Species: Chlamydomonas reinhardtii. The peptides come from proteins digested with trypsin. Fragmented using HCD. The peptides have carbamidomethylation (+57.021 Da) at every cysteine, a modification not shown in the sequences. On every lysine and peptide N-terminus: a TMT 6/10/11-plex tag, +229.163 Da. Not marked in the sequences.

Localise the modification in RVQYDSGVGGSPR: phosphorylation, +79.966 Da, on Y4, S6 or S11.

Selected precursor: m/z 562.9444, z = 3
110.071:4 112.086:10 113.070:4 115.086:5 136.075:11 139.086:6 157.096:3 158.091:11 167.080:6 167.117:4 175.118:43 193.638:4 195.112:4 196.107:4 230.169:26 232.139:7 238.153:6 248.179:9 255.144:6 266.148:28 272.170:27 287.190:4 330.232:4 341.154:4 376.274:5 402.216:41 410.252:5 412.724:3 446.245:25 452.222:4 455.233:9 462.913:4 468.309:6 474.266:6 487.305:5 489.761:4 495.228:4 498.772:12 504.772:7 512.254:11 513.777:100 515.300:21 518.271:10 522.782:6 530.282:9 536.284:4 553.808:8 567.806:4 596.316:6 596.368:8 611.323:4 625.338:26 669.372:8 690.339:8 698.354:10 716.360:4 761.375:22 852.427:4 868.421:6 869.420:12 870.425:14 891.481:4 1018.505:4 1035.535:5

Looking at b7++ at 518.271, b9++ at 596.316 and b7+ at 1035.535, the match is with S11, not with S6. Ion evidence (b5++ at 446.245, b7++ at 518.271 and b9++ at 596.316) fits S11, not Y4. Localized to S11: RVQYDSGVGGS[+79.9663]PR.

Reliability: near certain, 99%
Explained peaks:
y1+	175.118
y2+	272.170
intact tag	230.169
b5++	446.245
y1-NH3+	158.091
immonium Y	136.075
y8-H3PO4+	698.354
immonium R-NH3	112.086
b7++	518.271
parent-H3PO4+++	530.282
y5-H3PO4+	455.233
b3-NH3+	596.368
b9++	596.316
b2-NH3+	468.309
y2-NH3+	255.144
b7+	1035.535
b1++	193.638
b8++	567.806
b7-NH3+	1018.505
b6++	489.761
b5+	891.481
y7-H3PO4+	611.323